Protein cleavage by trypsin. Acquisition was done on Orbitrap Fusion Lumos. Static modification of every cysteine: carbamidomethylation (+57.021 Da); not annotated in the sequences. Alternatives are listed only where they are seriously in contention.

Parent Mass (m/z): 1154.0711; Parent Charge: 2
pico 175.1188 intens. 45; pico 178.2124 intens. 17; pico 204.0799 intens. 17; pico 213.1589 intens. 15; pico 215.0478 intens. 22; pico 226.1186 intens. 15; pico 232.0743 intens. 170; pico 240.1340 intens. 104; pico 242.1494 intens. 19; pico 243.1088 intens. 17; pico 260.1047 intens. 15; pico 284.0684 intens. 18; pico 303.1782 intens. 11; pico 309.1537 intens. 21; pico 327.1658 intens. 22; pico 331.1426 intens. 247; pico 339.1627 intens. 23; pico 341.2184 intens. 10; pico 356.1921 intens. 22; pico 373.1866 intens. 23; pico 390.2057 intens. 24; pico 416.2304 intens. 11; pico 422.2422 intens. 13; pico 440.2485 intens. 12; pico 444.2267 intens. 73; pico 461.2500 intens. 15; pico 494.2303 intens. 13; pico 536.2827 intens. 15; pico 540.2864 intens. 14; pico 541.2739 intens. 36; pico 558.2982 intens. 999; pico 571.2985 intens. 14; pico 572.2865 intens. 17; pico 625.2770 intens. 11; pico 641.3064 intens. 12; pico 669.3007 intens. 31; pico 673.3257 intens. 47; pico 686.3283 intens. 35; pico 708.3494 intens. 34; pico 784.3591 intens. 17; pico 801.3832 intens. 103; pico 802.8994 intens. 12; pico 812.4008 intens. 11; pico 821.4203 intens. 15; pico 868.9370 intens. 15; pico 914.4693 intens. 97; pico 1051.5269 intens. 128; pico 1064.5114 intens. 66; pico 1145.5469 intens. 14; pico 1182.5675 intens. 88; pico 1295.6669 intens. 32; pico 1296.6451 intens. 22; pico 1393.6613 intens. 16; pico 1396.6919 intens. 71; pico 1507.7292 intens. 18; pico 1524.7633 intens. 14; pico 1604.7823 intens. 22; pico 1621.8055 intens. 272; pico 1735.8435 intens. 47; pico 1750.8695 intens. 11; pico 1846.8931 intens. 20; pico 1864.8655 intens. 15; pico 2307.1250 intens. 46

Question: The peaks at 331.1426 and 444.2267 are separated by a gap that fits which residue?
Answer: Gap 113.0841: leucine or isoleucine (L/I), residue mass 113.0841.

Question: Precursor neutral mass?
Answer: With 1.00728 as the proton mass, (m/z − 1.00728) × 2 = 2306.128 Da.

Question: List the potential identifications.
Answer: ACVLQNPQTIMHIQDPASQR (confidence 0.99)

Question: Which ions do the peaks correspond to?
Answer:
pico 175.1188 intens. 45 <y1>; pico 178.2124 intens. 17 <unassigned>; pico 204.0799 intens. 17 <a2>; pico 213.1589 intens. 15 <int(VL)>; pico 215.0478 intens. 22 <unassigned>; pico 226.1186 intens. 15 <int(PQ)>; pico 232.0743 intens. 170 <b2>; pico 240.1340 intens. 104 <unassigned>; pico 242.1494 intens. 19 <int(LQ)>; pico 243.1088 intens. 17 <int(QN)>; pico 260.1047 intens. 15 <int(CV)>; pico 284.0684 intens. 18 <unassigned>; pico 303.1782 intens. 11 <y2>; pico 309.1537 intens. 21 <int(PQT-H2O)>; pico 327.1658 intens. 22 <int(PQT)>; pico 331.1426 intens. 247 <b3>; pico 339.1627 intens. 23 <unassigned>; pico 341.2184 intens. 10 <int(VLQ)>; pico 356.1921 intens. 22 <int(LQN)>; pico 373.1866 intens. 23 <y3-NH3>; pico 390.2057 intens. 24 <y3>; pico 416.2304 intens. 11 <a4>; pico 422.2422 intens. 13 <unassigned>; pico 440.2485 intens. 12 <int(PQTI)>; pico 444.2267 intens. 73 <b4>; pico 461.2500 intens. 15 <y4>; pico 494.2303 intens. 13 <unassigned>; pico 536.2827 intens. 15 <unassigned>; pico 540.2864 intens. 14 <y5-H2O>; pico 541.2739 intens. 36 <y5-NH3>; pico 558.2982 intens. 999 <y5>; pico 571.2985 intens. 14 <unassigned>; pico 572.2865 intens. 17 <b5>; pico 625.2770 intens. 11 <unassigned>; pico 641.3064 intens. 12 <unassigned>; pico 669.3007 intens. 31 <b6-NH3>; pico 673.3257 intens. 47 <y6>; pico 686.3283 intens. 35 <b6>; pico 708.3494 intens. 34 <int(PQTIMH)>; pico 784.3591 intens. 17 <y7-NH3>; pico 801.3832 intens. 103 <y7>; pico 802.8994 intens. 12 <y14-NH3^2+>; pico 812.4008 intens. 11 <unassigned>; pico 821.4203 intens. 15 <unassigned>; pico 868.9370 intens. 15 <unassigned>; pico 914.4693 intens. 97 <y8>; pico 1051.5269 intens. 128 <y9>; pico 1064.5114 intens. 66 <unassigned>; pico 1145.5469 intens. 14 <precursor-NH3^2+>; pico 1182.5675 intens. 88 <y10>; pico 1295.6669 intens. 32 <unassigned>; pico 1296.6451 intens. 22 <unassigned>; pico 1393.6613 intens. 16 <b12>; pico 1396.6919 intens. 71 <y12>; pico 1507.7292 intens. 18 <y13-NH3>; pico 1524.7633 intens. 14 <y13>; pico 1604.7823 intens. 22 <y14-NH3>; pico 1621.8055 intens. 272 <y14>; pico 1735.8435 intens. 47 <y15>; pico 1750.8695 intens. 11 <unassigned>; pico 1846.8931 intens. 20 <b16>; pico 1864.8655 intens. 15 <unassigned>; pico 2307.1250 intens. 46 <precursor>